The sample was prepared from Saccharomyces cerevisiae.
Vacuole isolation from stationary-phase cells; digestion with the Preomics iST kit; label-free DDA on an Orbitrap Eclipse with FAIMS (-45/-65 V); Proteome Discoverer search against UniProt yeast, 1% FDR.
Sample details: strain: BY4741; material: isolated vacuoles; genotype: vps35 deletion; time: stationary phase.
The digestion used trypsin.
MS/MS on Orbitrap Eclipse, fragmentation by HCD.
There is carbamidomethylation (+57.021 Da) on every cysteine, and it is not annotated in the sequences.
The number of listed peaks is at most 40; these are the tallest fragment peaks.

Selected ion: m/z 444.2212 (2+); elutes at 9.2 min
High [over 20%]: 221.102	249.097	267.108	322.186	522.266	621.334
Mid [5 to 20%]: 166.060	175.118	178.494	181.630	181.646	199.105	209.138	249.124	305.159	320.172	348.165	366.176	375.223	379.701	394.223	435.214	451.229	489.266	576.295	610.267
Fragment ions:
y5 621.334
b2-H2O 249.097
y4 522.266
y2 322.186
b2 267.108
y6 2+ 379.701
precursor-H2O 2+ 435.214
y3 451.229
b3 366.176
y1 175.118
y2-NH3 305.159
b3-H2O 348.165
Peptide call: EHVAEFR
How sure: firm
Molecular formula: C39H58N12O12 | Monoisotopic mass: 886.4297 Da | Precursor error: -2.1 ppm | Explained intensity: 73% | Bond coverage: 6 of 6 | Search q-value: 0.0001 | Protein: Large ribosomal subunit protein uL3m (MRPL9, P31334) | Protein positions: 135-141 | Observed mass: 886.428 Da